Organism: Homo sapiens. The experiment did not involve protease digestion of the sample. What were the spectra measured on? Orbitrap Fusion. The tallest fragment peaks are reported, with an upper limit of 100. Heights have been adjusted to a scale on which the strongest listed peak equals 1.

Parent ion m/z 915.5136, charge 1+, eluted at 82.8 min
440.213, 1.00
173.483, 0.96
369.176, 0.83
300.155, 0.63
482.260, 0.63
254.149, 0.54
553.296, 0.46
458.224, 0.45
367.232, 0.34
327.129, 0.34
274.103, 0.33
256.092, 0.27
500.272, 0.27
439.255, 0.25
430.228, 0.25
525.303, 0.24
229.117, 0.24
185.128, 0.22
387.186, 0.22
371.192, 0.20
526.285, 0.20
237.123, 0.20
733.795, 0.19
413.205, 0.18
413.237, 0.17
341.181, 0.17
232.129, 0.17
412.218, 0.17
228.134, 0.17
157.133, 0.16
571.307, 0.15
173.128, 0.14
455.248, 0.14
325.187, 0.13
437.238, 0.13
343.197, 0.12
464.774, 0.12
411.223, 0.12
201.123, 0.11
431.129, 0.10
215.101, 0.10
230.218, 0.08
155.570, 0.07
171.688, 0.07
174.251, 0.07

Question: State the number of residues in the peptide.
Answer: The peptide is 9 residues long.

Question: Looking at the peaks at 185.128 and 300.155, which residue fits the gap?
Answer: Between the peaks lies a gap of 115.027, matching aspartate (D), for which the residue mass is 115.027.

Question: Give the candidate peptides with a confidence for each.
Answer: {"ALDASILNV": "very strong, 99%"}

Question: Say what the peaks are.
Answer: a(2) at 157.133; b(2) at 185.128; y(2) at 232.129; internal DAS-18 at 256.092; internal DAS at 274.103; b(3) at 300.155; a(4) at 343.197; b(4) at 371.192; internal LDAS at 387.186; a(5) at 430.228; b(5)-18 at 440.213; b(5) at 458.224; b(6)-18 at 553.296; b(6) at 571.307

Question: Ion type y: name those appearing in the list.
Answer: y2.